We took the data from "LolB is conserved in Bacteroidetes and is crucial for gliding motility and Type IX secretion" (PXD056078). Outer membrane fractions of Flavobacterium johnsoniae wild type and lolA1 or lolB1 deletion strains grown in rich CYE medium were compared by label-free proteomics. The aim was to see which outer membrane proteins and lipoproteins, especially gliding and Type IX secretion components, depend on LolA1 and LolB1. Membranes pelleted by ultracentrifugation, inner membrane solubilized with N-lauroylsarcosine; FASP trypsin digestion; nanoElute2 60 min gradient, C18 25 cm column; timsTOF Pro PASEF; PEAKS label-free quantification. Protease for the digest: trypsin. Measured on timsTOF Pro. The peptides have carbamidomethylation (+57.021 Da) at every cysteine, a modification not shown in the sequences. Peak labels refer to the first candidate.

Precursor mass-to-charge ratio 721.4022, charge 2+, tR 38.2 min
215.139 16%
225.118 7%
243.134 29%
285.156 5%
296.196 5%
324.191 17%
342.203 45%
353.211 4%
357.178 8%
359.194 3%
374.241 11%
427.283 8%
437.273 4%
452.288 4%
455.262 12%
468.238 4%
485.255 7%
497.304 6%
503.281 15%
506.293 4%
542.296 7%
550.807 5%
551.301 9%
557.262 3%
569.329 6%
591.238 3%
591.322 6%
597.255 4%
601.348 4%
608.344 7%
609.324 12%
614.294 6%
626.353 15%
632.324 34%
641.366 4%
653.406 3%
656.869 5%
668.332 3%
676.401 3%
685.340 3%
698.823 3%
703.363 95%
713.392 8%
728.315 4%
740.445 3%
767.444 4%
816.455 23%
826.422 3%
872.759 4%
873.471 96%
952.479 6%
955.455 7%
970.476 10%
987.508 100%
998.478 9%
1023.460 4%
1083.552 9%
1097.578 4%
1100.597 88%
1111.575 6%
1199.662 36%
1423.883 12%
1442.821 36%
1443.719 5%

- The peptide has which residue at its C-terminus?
  K = lysine.

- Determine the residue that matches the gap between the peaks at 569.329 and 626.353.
  Gap 57.024: glycine (G), residue mass 57.021.

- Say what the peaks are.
  215.14,a2
243.13,b2
285.16,internal LNG
324.19,b3-H2O
342.20,b3
357.18,internal ENI
374.24,y3
437.27,b4-H2O
485.26,y9-H2O++
503.28,y4
542.30,y10-NH3++
550.81,y10++
569.33,b5
591.32,y11-H2O++
608.34,b6-H2O
609.32,b6-NH3
626.35,b6
632.32,y5
656.87,y12++
703.36,y6
816.46,y7
873.47,y8
970.48,y9-NH3
987.51,y9
1100.60,y10
1199.66,y11

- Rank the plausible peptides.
  1) ELVLNGIAEENIK 99%

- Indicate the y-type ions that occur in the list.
  y3, y4, y5, y6, y7, y8, y9, y10, y11 and y12.

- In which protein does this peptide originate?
  Uncharacterized protein (SAMN05444388_104105, A0A1M5MAK4), residues 52 to 64.